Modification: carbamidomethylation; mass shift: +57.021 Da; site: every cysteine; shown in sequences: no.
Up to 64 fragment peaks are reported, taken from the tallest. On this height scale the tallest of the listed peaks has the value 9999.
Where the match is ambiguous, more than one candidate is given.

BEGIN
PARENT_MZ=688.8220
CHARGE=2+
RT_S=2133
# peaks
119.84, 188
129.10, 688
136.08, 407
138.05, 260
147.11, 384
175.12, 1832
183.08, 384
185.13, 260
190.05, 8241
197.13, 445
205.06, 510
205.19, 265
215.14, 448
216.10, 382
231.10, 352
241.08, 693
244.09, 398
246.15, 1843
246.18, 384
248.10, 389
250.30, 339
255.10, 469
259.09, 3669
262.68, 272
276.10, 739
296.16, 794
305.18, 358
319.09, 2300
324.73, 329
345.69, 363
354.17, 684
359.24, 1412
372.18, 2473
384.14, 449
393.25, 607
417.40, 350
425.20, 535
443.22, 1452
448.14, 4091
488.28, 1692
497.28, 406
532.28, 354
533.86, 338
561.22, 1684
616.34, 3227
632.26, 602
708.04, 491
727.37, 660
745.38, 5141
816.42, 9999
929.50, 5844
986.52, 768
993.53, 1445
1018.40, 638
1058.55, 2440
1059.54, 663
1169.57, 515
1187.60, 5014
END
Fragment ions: 175.12 (y1), 246.15 (y2), 359.24 (y3), 488.28 (y4), 616.34 (y5), 745.38 (y6), 816.42 (y7), 929.50 (y8), 1058.55 (y9), 1187.60 (y10), 190.05 (b1), 319.09 (b2), 448.14 (b3), 561.22 (b4), 632.26 (b5), 1018.40 (b8), 727.37 (y6-H2O), 1169.57 (y10-H2O), 255.10 (b2-CH4SO), 384.14 (b3-CH4SO), 185.13 (internal LA), 231.10 (internal EE-CO), 241.08 (internal EE-H2O), 259.09 (internal EE), 354.17 (internal EEL-H2O), 372.18 (internal EEL)
Candidate: [Acetyl]-M[Oxidation]EELAEQEIAR (very high)
Modifications: acetylation on the N-terminus and oxidation on M1 | Monoisotopic mass: 1375.6289 Da | Error: +0.4 ppm | Intensity explained: 80% | Bonds covered: 10 of 10 | Protein match: Cyclic AMP-responsive element-binding protein 3 (CREB3, O43889) | Neutral mass: 1375.629 Da | Stretches of unproven order: none

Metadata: The specimen is from Homo sapiens. Frag. method: HCD.